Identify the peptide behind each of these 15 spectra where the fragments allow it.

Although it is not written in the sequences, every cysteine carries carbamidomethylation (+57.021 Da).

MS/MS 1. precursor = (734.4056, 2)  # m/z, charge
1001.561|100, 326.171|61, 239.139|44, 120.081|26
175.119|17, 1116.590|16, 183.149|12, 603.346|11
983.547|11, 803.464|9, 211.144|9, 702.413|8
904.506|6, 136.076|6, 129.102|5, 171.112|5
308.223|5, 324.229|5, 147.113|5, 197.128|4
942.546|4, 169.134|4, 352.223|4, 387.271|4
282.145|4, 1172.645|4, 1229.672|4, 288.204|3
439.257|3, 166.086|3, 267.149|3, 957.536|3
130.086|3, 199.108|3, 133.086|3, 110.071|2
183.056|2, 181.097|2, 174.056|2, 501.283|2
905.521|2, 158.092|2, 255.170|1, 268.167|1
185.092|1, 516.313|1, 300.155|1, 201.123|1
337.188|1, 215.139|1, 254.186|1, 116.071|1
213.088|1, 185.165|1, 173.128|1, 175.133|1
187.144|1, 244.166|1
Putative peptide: [Formyl]-LPLDPTTVSEVLR 0.85
Calculated mass: 1466.7981 Da
Bond coverage: 11 of 12
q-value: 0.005
Fragment matches: y1-NH3 158.092, internal-PT-CO 171.112, internal-TV-CO 173.128, y1 175.119, internal-PT-H2O 181.097, internal-DP-CO 185.092, internal-PT 199.108, internal-TV 201.123, a2 211.144, internal-DP 213.088, b2 239.139, internal-PTT-H2O 282.145, y2 288.204, internal-PTT 300.155, a3 324.229, internal-PLD 326.171, b3 352.223, y3 387.271, y9++ 501.283, y4 516.313, y5 603.346, y6 702.413, y7 803.464, y8 904.506, y9-H2O 983.547, y9 1001.561, y10 1116.590, y11 1229.672

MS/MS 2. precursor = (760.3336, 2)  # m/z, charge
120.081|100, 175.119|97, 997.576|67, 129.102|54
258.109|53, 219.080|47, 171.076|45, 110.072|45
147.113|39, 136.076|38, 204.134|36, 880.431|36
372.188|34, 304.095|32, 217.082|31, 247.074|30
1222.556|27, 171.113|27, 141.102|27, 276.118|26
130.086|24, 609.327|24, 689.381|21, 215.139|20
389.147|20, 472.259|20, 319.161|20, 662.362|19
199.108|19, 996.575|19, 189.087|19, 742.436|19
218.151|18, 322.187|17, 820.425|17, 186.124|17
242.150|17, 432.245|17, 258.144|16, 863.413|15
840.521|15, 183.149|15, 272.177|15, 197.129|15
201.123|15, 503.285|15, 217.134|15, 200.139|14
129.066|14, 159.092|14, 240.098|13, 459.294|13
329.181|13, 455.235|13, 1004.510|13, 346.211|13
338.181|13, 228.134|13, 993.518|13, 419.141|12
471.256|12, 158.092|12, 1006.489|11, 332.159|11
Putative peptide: DMGFTM[Oxidation]MTEIQAK picked at isotope +1 0.98
Calculated mass: 1517.6564 Da
Bond coverage: 8 of 12
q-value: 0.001
Fragment matches: imm F 120.081, y1-H2O 129.102, y1-NH3 130.086, y1 147.113, y2-H2O 200.139, y2-NH3 201.123, y2 218.151, a2 219.080, b2 247.074, b3 304.095, y3-NH3 329.181, y3 346.211, y4 459.294, y6 689.381, y7 820.425, y9-CH4SO 1004.510

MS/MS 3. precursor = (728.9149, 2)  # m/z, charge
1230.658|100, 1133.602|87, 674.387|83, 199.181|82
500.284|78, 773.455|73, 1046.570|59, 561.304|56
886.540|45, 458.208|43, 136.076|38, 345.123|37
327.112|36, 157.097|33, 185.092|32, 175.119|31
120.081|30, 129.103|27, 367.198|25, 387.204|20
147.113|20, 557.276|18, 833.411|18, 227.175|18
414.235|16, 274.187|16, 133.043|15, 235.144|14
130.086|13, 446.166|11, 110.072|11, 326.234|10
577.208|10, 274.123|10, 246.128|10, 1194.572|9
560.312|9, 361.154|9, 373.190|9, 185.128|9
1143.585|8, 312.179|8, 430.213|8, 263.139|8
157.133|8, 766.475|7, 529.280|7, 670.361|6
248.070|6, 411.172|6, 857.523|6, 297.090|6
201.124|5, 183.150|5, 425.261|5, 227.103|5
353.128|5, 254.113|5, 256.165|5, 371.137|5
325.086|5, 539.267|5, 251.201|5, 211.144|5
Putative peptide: LLPSCLVLFD[Dehydrated]GLK 0.85
Calculated mass: 1455.8160 Da
Bond coverage: 9 of 12
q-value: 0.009
Fragment matches: imm F 120.081, y1-H2O 129.103, y1-NH3 130.086, imm C(cam) 133.043, y1 147.113, internal-PS-CO 157.097, internal-LP-CO 183.150, internal-PS 185.092, a2 199.181, internal-LP 211.144, b2 227.175, internal-CL-CO 246.128, internal-SC 248.070, internal-CL 274.123, internal-PSC-H2O 327.112, internal-PSC 345.123, internal-SCL 361.154, internal-CLV 373.190, y4 414.235, internal-LPSC 458.208, internal-PSCLV 557.276, y5 561.304, internal-PSCLVL 670.361, y6 674.387, y7 773.455, y8 886.540, y9 1046.570, y10 1133.602, y11 1230.658

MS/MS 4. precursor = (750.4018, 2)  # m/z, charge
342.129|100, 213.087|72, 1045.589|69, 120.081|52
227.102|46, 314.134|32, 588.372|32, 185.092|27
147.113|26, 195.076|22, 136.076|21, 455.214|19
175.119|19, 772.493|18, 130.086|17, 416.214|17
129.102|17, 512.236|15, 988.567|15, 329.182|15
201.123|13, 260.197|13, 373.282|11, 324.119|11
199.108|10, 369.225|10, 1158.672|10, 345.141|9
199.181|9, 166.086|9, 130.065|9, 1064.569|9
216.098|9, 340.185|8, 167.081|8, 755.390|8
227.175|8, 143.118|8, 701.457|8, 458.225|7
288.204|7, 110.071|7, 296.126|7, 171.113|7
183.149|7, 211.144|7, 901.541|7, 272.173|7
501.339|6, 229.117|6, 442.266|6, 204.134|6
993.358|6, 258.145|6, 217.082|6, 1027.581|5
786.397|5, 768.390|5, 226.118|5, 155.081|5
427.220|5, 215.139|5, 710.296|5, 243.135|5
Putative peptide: [Formyl]-SPEIGSEAISQLLK 0.85
Calculated mass: 1498.7879 Da
Bond coverage: 12 of 13
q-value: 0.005
Fragment matches: y1-H2O 129.102, y1-NH3 130.086, internal-IG-CO 143.118, y1 147.113, internal-IG 171.113, a2 185.092, b2-H2O 195.076, internal-PE-CO 199.108, internal-LL-CO 199.181, internal-IS 201.123, b2 213.087, internal-EI-CO 215.139, internal-SQ 216.098, internal-SE 217.082, internal-PE 227.102, internal-LL 227.175, internal-EI 243.135, internal-IGS 258.145, y2 260.197, a3 314.134, b3-H2O 324.119, internal-ISQ 329.182, internal-PEI 340.185, b3 342.129, internal-GSEA 345.141, y3 373.282, a4 427.220, y8-H2O++ 442.266, b4 455.214, y4 501.339, b5 512.236, y5 588.372, y6 701.457, b7-H2O 710.296, y7 772.493, y8 901.541, y9 988.567, y10-H2O 1027.581, y10 1045.589, y11 1158.672

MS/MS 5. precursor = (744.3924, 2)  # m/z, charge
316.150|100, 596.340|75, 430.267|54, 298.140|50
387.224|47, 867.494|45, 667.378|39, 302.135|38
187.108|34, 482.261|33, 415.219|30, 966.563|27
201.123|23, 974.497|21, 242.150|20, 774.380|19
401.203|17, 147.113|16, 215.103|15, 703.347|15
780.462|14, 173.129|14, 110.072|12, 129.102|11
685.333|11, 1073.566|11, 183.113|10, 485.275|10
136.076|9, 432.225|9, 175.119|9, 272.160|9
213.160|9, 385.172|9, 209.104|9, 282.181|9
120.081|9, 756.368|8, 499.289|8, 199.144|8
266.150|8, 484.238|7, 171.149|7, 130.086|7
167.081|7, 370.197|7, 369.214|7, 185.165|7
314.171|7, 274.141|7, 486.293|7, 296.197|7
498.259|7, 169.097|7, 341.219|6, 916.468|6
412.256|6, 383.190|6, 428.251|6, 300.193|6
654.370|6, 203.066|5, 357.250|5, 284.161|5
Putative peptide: LSDVVSIAP[Oxidation]CPSVK 0.90
Calculated mass: 1486.7701 Da
Bond coverage: 8 of 13
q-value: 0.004
Fragment matches: y1-H2O 129.102, y1-NH3 130.086, y1 147.113, a2 173.129, b2-H2O 183.113, b2 201.123, internal-PSV-H2O 266.150, internal-SIA 272.160, internal-VSI-H2O 282.181, internal-PSV 284.161, b3-H2O 298.140, internal-VSI 300.193, internal-SDV 302.135, internal-DVV 314.171, b3 316.150, a4 387.224, internal-SDVV 401.203, y4-H2O 412.256, b4 415.219, y4 430.267, y6-H2O 685.333, y6 703.347, y7-H2O 756.368, y7 774.380, y9 974.497, y10 1073.566

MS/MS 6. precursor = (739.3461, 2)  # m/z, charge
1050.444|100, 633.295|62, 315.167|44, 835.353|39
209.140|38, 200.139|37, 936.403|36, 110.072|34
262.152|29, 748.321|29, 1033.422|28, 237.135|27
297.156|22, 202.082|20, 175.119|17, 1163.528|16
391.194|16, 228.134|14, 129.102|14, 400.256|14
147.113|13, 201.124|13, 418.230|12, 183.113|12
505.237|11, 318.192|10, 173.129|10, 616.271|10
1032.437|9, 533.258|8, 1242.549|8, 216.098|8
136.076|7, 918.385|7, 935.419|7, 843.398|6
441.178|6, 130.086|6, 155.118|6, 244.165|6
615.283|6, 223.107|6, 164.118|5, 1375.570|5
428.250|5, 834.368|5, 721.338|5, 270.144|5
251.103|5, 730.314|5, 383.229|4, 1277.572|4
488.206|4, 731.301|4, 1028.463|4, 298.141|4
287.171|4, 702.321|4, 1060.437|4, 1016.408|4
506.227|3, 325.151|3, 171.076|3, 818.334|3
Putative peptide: LSNINTSN[Deamidated]QNESR 0.99
Calculated mass: 1476.6805 Da
Bond coverage: 11 of 12
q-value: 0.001
Fragment matches: a2 173.129, y1 175.119, b2-H2O 183.113, internal-NI-CO 200.139, b2 201.124, internal-SN 202.082, internal-NT 216.098, internal-NI 228.134, y2 262.152, a3 287.171, b3-H2O 297.156, b3-NH3 298.141, b3 315.167, y3 391.194, a4 400.256, b4 428.250, y4-NH3 488.206, y4 505.237, y5-H2O 615.283, y5-NH3 616.271, y5 633.295, y6-H2O 730.314, y6-NH3 731.301, y6 748.321, y7-NH3 818.334, y7 835.353, y8-H2O 918.385, y8 936.403, y9-H2O 1032.437, y9-NH3 1033.422, y9 1050.444, y10 1163.528, y11 1277.572

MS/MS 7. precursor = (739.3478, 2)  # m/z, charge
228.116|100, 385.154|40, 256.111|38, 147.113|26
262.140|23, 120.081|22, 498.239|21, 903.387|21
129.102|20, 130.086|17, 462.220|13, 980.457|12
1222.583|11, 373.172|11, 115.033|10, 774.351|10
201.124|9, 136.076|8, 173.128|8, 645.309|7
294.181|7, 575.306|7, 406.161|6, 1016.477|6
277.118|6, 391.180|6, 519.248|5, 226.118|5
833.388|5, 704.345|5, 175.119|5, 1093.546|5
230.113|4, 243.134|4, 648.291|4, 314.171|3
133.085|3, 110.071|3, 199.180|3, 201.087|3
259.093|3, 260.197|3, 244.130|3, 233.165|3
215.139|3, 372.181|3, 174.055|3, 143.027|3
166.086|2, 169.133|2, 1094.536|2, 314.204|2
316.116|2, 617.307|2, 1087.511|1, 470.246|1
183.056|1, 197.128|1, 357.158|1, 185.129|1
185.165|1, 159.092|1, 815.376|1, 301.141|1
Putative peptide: not identified

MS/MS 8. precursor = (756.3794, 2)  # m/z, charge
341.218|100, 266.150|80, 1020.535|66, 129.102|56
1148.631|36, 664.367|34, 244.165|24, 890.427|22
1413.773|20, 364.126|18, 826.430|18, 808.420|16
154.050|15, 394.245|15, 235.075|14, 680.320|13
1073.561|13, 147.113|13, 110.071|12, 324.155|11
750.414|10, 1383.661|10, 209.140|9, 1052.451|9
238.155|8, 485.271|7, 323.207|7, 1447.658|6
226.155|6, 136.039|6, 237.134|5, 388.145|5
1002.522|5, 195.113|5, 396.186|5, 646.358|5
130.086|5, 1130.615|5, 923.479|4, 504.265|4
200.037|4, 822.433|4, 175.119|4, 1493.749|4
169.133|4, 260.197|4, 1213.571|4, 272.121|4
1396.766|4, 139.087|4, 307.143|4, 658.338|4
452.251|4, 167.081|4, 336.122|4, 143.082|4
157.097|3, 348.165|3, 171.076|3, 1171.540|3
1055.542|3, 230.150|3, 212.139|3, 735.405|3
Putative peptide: S[Phospho]PVKPTSAPPEPPK 0.98
Calculated mass: 1510.7433 Da
Bond coverage: 9 of 13
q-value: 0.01
Fragment matches: y1-H2O 129.102, y1-NH3 130.086, y1 147.113, b2-H3PO4 167.081, internal-PP 195.113, y2-H2O 226.155, y2 244.165, b3-H3PO4 266.150, y3-H2O 323.207, internal-PPE 324.155, y3 341.218, b3 364.126, b4-H3PO4 394.245, y4-H2O 452.251, y6-H2O 646.358, y6 664.367, y7 735.405, b8-H3PO4 750.414, y8 822.433, y9 923.479, y10-H2O 1002.522, y10 1020.535, b11-H3PO4 1073.561, y11-H2O 1130.615, y11 1148.631, b11 1171.540

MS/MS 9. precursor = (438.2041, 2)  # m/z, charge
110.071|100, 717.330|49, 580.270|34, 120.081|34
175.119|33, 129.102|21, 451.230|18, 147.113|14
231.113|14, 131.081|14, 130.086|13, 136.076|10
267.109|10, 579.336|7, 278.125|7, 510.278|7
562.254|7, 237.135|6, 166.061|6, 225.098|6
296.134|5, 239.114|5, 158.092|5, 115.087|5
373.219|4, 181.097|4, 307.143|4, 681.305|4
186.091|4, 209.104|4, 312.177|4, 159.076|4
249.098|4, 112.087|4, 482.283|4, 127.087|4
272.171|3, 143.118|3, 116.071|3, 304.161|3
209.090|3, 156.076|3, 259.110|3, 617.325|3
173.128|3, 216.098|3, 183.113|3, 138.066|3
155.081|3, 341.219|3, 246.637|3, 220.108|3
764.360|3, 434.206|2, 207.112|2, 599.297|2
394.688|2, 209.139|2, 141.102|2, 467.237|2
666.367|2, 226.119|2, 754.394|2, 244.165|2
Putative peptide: SAHEFER 0.99
Calculated mass: 874.3933 Da
Bond coverage: 6 of 6
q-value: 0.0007
Fragment matches: imm H 110.071, imm R-NH3 112.087, imm F 120.081, a2 131.081, y1-NH3 158.092, b2 159.076, y1 175.119, internal-AH 209.104, internal-HE-CO 239.114, internal-HE-H2O 249.098, internal-HE 267.109, b3-H2O 278.125, b3 296.134, y2 304.161, y6++ 394.688, y3-NH3 434.206, y3 451.230, y4 580.270, y5 717.330

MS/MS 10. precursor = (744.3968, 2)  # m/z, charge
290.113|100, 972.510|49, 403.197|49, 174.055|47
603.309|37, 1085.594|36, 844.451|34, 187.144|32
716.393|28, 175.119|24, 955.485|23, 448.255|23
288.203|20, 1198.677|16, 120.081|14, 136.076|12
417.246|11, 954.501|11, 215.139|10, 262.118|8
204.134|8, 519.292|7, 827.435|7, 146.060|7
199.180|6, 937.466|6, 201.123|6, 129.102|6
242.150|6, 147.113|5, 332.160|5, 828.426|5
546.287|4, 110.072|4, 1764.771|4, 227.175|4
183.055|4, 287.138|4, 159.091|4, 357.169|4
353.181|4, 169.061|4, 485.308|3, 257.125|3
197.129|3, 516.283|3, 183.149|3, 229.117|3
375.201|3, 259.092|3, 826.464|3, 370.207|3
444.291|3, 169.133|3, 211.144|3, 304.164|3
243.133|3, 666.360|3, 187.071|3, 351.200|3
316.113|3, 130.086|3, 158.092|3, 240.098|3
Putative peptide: AW[Dioxidation]LLQQLGEELR 0.90
Calculated mass: 1486.7780 Da
Bond coverage: 10 of 11
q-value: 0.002
Fragment matches: y1-NH3 158.092, imm W 159.091, internal-GE-H2O 169.061, y1 175.119, internal-GE 187.071, internal-LL-CO 199.180, internal-EL-CO 215.139, internal-LL 227.175, internal-LQ 242.150, internal-EL 243.133, internal-QQ 257.125, internal-EE 259.092, a2 262.118, y2 288.203, b2 290.113, internal-W[Dioxidation]L-CO 304.164, internal-GEE 316.113, internal-W[Dioxidation]L 332.160, internal-LQQ 370.207, a3 375.201, b3 403.197, y3 417.246, b4 516.283, y4 546.287, y5 603.309, y6 716.393, y7 844.451, y8-H2O 954.501, y8-NH3 955.485, y8 972.510, y9 1085.594, y10 1198.677

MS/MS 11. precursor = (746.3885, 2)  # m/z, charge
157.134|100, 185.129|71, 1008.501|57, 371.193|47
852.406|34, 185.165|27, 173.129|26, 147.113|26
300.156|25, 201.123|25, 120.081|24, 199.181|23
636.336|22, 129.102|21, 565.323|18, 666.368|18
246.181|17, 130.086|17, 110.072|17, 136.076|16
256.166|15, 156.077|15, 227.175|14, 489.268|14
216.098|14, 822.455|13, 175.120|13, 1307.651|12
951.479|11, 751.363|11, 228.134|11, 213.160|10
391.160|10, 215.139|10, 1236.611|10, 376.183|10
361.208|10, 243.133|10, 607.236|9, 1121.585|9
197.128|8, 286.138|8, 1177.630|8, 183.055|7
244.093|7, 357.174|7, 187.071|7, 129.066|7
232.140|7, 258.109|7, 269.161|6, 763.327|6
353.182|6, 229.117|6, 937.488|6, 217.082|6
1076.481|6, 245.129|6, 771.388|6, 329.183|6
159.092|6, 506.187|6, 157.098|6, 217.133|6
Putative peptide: AIADIGVTDFQDVK 0.99
Calculated mass: 1490.7617 Da
Bond coverage: 12 of 13
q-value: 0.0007
Fragment matches: imm F 120.081, y1-H2O 129.102, y1-NH3 130.086, y1 147.113, internal-GV 157.098, a2 157.134, internal-VT-CO 173.129, b2 185.129, internal-AD 187.071, internal-VT 201.123, internal-QD-CO 216.098, internal-TD 217.082, internal-DI 229.117, internal-QD 244.093, y2 246.181, b3 256.166, internal-DIG 286.138, internal-IAD 300.156, b4-H2O 353.182, internal-ADIG 357.174, y3 361.208, b4 371.193, internal-DFQ 391.160, y4 489.268, internal-DFQD 506.187, y5 636.336, y6 751.363, y7 852.406, y8 951.479, y9 1008.501, y10 1121.585, y11 1236.611, y12 1307.651

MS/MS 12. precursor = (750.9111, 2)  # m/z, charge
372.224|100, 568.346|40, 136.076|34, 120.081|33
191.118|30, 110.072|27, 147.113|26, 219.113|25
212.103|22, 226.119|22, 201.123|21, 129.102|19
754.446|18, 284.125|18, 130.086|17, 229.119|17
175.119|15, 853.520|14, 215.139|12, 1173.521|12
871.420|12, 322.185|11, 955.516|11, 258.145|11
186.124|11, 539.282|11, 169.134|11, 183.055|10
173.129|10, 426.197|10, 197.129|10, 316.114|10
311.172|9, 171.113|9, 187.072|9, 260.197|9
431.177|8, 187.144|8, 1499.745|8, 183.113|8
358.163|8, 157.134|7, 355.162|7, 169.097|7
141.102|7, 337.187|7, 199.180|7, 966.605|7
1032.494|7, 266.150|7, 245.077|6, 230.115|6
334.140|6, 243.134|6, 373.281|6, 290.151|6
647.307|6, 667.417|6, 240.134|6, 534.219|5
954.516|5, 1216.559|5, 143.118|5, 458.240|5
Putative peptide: AFADELVSVPVPQK picked at isotope +1 0.99
Calculated mass: 1498.8031 Da
Bond coverage: 9 of 13
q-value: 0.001
Fragment matches: imm F 120.081, y1-H2O 129.102, y1-NH3 130.086, y1 147.113, a2 191.118, b2 219.113, y2-NH3 258.145, b3 290.151, internal-ADE 316.114, internal-FAD 334.140, internal-DEL 358.163, y3 372.224, b5 534.219, y5 568.346, b6 647.307, y6 667.417, y7 754.446, y8 853.520, y9 966.605

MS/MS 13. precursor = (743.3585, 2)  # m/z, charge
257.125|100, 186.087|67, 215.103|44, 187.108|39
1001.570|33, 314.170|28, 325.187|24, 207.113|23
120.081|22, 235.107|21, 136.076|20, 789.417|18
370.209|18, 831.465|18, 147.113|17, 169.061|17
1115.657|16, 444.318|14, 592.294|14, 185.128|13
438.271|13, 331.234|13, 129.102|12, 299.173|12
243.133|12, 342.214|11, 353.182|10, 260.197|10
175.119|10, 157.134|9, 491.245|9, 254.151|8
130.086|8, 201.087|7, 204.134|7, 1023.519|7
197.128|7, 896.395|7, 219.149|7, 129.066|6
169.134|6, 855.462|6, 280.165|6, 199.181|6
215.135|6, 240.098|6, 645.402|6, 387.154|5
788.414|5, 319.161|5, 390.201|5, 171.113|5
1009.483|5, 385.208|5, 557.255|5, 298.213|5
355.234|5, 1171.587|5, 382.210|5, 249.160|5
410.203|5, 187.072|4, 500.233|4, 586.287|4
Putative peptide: AYLELLEW[Dioxidation]DSSK 0.35
Fragment matches: y1-H2O 129.102, y1-NH3 130.086, imm Y 136.076, y1 147.113, a2 207.113, b2 235.107, y7 896.395, y8 1009.483

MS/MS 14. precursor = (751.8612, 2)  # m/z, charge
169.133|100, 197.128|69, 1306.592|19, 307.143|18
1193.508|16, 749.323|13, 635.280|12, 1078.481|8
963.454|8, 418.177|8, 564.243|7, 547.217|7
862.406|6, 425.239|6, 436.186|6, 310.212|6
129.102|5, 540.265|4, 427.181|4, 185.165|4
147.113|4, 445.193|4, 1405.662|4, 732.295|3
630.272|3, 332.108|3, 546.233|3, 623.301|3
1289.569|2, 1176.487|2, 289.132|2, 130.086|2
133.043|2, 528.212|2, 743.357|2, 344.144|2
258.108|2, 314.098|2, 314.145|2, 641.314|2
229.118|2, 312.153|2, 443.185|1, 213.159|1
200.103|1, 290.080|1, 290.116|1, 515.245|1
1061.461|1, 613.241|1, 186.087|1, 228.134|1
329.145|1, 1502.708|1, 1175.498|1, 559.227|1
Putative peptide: PVIDDTLNAQECK 0.99
Calculated mass: 1501.7083 Da
Bond coverage: 12 of 12
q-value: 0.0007
Fragment matches: y1-H2O 129.102, y1-NH3 130.086, imm C(cam) 133.043, y1 147.113, a2 169.133, internal-VI-CO 185.165, internal-NA 186.087, b2 197.128, internal-AQ 200.103, internal-VI 213.159, internal-LN 228.134, internal-ID 229.118, internal-QE 258.108, y2-H2O 289.132, internal-EC 290.080, y2-NH3 290.116, y2 307.143, b3 310.212, internal-DDT-H2O 314.098, internal-NAQ 314.145, internal-AQE 329.145, internal-DDT 332.108, internal-IDD 344.144, y3-H2O 418.177, b4 425.239, y3 436.186, internal-NAQE 443.185, internal-IDDT 445.193, b5 540.265, y4-H2O 546.233, y4-NH3 547.217, y4 564.243, b6-H2O 623.301, y5 635.280, b6 641.314, y6-NH3 732.295, y6 749.323, y7 862.406, y8 963.454, y9-NH3 1061.461, y9 1078.481, y10-H2O 1175.498, y10-NH3 1176.487, y10 1193.508, y11-NH3 1289.569, y11 1306.592, y12 1405.662, precursor 1502.708

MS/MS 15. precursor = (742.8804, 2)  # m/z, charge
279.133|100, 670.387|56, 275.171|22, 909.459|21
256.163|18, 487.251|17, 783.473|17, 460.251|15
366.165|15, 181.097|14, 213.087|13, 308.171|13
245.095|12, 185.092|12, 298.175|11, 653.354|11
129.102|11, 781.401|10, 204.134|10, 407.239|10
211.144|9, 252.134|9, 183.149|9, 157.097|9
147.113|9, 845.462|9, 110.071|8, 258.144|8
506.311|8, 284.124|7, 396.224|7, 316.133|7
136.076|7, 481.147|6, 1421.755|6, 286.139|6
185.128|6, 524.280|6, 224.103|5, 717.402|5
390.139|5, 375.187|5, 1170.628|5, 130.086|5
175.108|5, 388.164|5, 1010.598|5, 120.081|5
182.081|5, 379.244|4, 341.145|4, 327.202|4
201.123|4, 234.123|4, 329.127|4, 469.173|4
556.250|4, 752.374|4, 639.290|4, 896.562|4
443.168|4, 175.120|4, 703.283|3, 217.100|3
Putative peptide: LGHVVM[Oxidation]GAQPLSPY 0.99
Calculated mass: 1483.7493 Da
Bond coverage: 8 of 13
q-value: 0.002
Fragment matches: imm H 110.071, imm Y 136.076, y1 182.081, y2 279.133, internal-PLS 298.175, b3 308.171, y3 366.165, a4 379.244, b4 407.239, b5 506.311, b8-CH4SO 717.402, b8 781.401, b9-CH4SO 845.462, b9 909.459

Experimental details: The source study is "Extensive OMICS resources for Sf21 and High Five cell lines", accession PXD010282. Species in the dataset: Spodoptera frugiperda and Trichoplusia ni. Protein digestion was performed with trypsin. These are deconvoluted peaks, so an ion of higher charge, the precursor included, can appear at its 1+ m/z.